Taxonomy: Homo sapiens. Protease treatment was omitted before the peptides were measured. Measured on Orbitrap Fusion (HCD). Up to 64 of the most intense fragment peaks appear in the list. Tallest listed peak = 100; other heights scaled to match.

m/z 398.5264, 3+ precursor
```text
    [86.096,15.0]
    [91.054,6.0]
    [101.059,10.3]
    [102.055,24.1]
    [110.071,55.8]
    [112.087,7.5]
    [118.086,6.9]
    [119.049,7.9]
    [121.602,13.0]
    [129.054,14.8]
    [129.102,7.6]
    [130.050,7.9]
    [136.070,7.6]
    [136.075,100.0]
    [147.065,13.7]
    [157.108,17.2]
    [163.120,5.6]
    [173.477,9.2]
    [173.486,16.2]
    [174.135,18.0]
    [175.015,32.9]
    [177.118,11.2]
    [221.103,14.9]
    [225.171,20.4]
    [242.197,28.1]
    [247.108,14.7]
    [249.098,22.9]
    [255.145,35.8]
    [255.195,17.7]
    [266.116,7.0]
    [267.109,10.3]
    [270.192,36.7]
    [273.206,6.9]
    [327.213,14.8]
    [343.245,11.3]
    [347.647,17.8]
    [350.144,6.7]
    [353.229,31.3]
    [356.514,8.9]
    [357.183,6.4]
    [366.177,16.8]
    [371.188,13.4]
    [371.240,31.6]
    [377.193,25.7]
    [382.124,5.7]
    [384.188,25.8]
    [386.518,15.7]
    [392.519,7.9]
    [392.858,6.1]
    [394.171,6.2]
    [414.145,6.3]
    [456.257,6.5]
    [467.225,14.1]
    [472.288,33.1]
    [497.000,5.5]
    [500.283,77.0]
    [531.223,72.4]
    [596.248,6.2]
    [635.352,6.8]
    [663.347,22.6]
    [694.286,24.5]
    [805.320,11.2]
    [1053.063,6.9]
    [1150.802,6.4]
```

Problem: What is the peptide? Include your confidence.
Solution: RITEYM[Oxidation]EHV, probability 99%

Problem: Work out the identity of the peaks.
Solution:
118.086: y1
255.145: y2
384.188: y3
531.223: y4
266.116: y4²⁺
694.286: y5
347.647: y5²⁺
270.192: b2
371.240: b3
500.283: b4
663.347: b5
366.177: y3-H2O
467.225: y4-CH4SO
805.320: y6-H2O
353.229: b3-H2O
177.118: b3-H2O²⁺
242.197: a2
343.245: a3
472.288: a4
635.352: a5
377.193: precursor-CH4SO³⁺
392.519: precursor-H2O³⁺
249.098: EH-H2O internal
267.109: EH internal
414.145: M[Oxidation]EH internal
86.096: imm L/I
102.055: imm E
110.071: imm H
112.087: imm R-NH3
136.075: imm Y

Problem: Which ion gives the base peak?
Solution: The annotation at m/z 136.075 is imm Y, which stands for the immonium ion of tyrosine.